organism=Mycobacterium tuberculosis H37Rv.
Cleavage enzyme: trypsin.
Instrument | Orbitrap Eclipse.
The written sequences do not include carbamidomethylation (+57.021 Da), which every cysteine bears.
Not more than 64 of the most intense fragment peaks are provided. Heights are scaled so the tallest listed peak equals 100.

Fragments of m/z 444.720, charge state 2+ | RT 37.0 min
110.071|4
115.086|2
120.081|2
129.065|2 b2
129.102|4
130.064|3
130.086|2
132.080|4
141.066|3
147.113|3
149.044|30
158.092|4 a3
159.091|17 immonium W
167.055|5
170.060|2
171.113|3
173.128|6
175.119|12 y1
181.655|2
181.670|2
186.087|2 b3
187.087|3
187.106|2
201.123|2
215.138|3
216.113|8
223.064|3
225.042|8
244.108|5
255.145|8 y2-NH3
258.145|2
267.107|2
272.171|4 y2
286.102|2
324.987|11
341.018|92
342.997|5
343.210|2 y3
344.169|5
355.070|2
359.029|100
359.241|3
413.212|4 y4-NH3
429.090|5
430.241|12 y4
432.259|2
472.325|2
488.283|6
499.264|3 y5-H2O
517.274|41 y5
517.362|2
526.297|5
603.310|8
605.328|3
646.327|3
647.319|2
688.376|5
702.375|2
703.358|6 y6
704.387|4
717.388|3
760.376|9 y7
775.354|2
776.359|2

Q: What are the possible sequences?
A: GAGWSSAPR
Estimated confidence: secure, 99%

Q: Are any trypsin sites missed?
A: No site was missed.

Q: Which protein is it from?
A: Possible epoxide hydrolase EphF (Epoxide hydratase) (Arene-oxide hydratase) (ephF, P96811), residues 70 to 78.

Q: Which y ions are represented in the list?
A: y1, y2, y3, y4, y5, y6 and y7.

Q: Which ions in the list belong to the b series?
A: b2 and b3.